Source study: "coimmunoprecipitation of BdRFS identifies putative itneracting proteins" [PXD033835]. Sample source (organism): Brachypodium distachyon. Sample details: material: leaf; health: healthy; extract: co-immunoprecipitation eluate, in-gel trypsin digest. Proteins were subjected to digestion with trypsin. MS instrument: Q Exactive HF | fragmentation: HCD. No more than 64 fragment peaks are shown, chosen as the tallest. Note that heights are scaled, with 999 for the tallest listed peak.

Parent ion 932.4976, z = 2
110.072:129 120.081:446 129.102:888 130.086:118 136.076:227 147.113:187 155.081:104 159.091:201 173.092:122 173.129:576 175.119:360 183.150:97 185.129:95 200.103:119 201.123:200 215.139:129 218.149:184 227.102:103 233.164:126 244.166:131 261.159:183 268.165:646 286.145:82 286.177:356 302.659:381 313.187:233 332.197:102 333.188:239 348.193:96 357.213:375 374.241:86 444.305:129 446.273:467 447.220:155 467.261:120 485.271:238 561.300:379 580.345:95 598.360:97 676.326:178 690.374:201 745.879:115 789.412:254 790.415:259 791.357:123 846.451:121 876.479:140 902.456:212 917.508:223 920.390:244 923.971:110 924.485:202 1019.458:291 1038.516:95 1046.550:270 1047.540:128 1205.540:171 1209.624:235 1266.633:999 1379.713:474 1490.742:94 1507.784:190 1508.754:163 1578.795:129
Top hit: ATLAQLGYEKLDDITGR (confident, 99%)
Mods: none
Molecular formula: C81H134N22O28
Precursor mass error: +3.7 ppm
Share of listed intensity explained: 53%
Cleavages seen: 14 of 16
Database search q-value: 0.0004
Protein: glutamate synthase (ferredoxin) (LOC100827937, I1GRK9)
Position in protein: 1267-1283
Assigned peaks:
  136.076 Y immonium
  155.081 b2-H2O
  173.092 b2
  175.119 y1
  185.129 LA internal
  200.103 AQ internal
  215.139 TL internal
  268.165 b3-H2O
  286.177 b3
  313.187 LAQ internal
  333.188 y3
  357.213 b4
  446.273 y4
  467.261 b5-H2O
  485.271 b5
  561.300 y5
  580.345 b6-H2O
  598.360 b6
  676.326 y6
  745.879 y13-NH3++
  789.412 y7
  790.415 y7 isotope
  846.451 y15++
  917.508 y8
  1046.550 y9
  1209.624 y10
  1266.633 y11
  1379.713 y12
  1490.742 y13-NH3
  1507.784 y13